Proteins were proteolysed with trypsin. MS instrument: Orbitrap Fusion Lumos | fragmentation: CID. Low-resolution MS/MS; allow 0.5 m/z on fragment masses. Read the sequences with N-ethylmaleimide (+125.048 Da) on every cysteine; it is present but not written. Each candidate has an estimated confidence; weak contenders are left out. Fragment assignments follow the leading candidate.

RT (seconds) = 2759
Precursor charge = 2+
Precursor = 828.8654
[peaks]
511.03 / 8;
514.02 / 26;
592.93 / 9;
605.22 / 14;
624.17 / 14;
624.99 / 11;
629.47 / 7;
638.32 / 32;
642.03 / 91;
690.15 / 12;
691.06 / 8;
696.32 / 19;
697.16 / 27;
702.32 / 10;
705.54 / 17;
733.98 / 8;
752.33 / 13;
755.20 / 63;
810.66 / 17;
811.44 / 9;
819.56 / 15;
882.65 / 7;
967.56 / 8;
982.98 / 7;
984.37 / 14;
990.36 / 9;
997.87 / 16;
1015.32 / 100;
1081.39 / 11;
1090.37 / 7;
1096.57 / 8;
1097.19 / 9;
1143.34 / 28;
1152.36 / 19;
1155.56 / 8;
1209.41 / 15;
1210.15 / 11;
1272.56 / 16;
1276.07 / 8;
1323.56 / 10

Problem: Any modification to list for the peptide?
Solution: No, nothing to report.

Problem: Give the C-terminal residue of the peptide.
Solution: Glutamate, E.

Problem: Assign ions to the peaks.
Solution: 514.02 = b5 | 624.17 = b6-H2O | 642.03 = b6 | 690.15 = y6 | 819.56 = p-H2O²⁺ | 1015.32 = y9 | 1081.39 = b10 | 1143.34 = y10 | 1152.36 = b11 | 1209.41 = b12 | 1323.56 = b13

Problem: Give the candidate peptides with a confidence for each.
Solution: VGDIEQPNNNAGNWE, 99%

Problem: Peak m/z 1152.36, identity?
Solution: That peak, m/z 1152.36, is b11: the first 11 residues (VGDIEQPNNNA), charge 1+.

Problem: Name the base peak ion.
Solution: Peak at m/z 1015.32, assigned y9: the last 9 residues (PNNNAGNWE), charge 1+.

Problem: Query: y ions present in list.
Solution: y6, y9 and y10.